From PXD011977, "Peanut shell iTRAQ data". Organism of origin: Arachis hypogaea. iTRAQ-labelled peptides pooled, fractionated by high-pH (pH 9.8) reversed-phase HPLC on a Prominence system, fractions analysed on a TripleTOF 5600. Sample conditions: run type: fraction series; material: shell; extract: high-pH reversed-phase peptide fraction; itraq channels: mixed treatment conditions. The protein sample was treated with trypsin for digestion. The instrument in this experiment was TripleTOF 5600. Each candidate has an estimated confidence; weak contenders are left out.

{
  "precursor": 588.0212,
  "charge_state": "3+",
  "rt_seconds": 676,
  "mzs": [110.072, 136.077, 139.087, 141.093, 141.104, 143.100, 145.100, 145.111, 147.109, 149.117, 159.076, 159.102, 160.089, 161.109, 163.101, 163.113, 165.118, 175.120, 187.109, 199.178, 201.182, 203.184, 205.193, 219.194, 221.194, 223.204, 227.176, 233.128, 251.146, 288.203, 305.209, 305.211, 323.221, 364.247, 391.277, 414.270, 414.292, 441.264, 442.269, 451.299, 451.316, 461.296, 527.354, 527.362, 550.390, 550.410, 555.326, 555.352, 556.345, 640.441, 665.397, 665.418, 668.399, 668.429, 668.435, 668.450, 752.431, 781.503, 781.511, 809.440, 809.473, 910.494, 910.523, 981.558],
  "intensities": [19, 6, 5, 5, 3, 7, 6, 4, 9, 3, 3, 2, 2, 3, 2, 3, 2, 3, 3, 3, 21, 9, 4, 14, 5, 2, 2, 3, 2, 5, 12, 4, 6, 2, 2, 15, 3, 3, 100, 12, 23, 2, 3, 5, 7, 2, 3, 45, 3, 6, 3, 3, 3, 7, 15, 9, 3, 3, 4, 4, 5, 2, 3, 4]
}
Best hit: (itraq8)-HIIIATGSDVK(itraq8) (confidence 99%)
Formula: C65[13C]14H136N20[15N]2O22; Share of listed intensity explained: 55%; Bonds covered: 10 of 10; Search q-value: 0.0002; Precursor neutral mass: 1761.042 Da
Assigned peaks: 451.316 is y1 | 550.390 is y2 | 665.418 is y3 | 752.431 is y4 | 809.473 is y5 | 910.523 is y6 | 981.558 is y7 | 442.269 is b1 | 555.352 is b2 | 668.435 is b3 | 781.511 is b4 | 414.270 is a1 | 527.362 is a2 | 640.441 is a3 | 159.076 is internal TG | 199.178 is internal II-28 | 227.176 is internal II | 110.072 is Imm-H | 305.211 is whole tag